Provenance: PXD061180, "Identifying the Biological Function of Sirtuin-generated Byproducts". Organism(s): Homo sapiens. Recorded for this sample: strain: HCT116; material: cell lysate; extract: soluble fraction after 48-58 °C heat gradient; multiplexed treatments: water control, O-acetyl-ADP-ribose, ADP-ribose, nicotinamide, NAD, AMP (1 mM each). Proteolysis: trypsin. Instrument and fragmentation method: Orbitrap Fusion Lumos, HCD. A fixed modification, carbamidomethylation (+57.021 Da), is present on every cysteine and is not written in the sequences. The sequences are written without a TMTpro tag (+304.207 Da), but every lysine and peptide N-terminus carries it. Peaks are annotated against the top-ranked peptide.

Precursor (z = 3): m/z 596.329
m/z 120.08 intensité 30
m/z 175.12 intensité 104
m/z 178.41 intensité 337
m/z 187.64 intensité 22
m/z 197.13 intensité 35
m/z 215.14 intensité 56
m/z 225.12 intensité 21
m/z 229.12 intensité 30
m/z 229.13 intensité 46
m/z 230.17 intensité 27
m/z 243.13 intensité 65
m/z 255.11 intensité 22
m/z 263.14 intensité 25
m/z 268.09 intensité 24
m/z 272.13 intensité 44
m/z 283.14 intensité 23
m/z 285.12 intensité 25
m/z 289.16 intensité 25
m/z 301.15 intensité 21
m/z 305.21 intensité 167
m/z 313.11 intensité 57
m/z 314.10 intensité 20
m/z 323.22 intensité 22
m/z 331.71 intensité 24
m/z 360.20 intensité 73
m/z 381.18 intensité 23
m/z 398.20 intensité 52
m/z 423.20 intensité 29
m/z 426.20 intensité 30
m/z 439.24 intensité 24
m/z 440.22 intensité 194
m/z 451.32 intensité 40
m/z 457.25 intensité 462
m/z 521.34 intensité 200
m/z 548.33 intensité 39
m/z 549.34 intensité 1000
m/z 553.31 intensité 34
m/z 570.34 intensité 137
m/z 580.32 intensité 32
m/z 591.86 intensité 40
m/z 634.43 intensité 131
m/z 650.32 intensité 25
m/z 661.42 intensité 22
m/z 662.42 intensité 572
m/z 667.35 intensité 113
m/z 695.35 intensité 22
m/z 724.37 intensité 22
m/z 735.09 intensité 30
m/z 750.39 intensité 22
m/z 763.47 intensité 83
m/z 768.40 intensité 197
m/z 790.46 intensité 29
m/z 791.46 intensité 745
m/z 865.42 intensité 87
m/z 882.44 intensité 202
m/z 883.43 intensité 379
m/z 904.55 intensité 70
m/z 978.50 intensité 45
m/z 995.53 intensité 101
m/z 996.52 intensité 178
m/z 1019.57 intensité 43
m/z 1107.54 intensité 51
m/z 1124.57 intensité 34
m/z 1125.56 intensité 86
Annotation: 549.34 -> b(2), 791.46 -> b(4), 662.42 -> b(3), 457.25 -> y(4), 883.43 -> y(8), 521.34 -> a(2), 768.40 -> y(7), 440.22 -> y(4)-17, 996.52 -> y(9), 305.21 -> intact tag, 570.34 -> y(5), 634.43 -> a(3), 667.35 -> y(6), 175.12 -> y(1), 865.42 -> y(8)-18, 1125.56 -> y(10), 763.47 -> a(4), 360.20 -> y(3), 904.55 -> b(5), 243.13 -> internal-LE, 215.14 -> internal-LE-28, 1107.54 -> y(10)-18, 229.13 -> y(4)^2, 978.50 -> y(9)-18, 272.13 -> y(2)-17, 1019.57 -> b(6), 553.31 -> y(5)-17, 120.08 -> imm. F, 229.12 -> internal-LD, 650.32 -> y(6)-17, 289.16 -> y(2), 439.24 -> y(4)-18, 283.14 -> internal-PAN, 750.39 -> y(7)-18, 225.12 -> internal-LE-18, 314.10 -> internal-DTN(-17.03)
Rank 1: PFLELDTN(-17.03)LPANR (0.75); alternatively none of these (0.25)